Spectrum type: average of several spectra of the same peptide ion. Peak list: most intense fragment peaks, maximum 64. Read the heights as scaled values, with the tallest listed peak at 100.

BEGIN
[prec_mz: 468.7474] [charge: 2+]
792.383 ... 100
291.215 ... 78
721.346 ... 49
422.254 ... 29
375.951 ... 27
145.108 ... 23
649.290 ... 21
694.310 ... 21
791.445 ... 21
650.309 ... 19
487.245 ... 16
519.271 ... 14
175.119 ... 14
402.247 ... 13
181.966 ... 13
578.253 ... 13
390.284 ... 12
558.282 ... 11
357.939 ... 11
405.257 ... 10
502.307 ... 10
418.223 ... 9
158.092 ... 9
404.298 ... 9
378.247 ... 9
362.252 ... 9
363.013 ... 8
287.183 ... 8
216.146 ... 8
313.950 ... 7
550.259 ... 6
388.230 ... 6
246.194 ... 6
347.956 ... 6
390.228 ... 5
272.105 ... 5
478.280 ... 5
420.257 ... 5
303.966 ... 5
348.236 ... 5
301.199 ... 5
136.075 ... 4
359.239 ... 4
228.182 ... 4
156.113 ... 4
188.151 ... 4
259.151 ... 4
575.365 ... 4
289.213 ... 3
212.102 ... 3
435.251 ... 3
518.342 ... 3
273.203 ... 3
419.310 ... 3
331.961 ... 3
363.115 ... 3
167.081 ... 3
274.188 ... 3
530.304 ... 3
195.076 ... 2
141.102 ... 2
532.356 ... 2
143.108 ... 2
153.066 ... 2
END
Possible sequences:
#1 [iTRAQ4plex]-AAMC[Carbamidomethyl]AIR [high]
Formula: C35[13C]3H69N12[15N]O10S2; Bond coverage: 6 of 6; Stretches of unproven order: none
Fragment matches: 721.346 is y6 | 145.108 is intact tag | 649.290 is b5 | 650.309 is y5 | 519.271 is y4 | 175.119 is y1 | 578.253 is b4 | 418.223 is b3 | 158.092 is y1-NH3 | 287.183 is b2 | 216.146 is b1 | 550.259 is a4 | 390.228 is a3 | 359.239 is y3 | 188.151 is a1 | 363.115 is internal AMC[Carbamidomethyl]

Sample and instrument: The sample was obtained from Plasmodium falciparum. Ion dissociation was performed by HCD.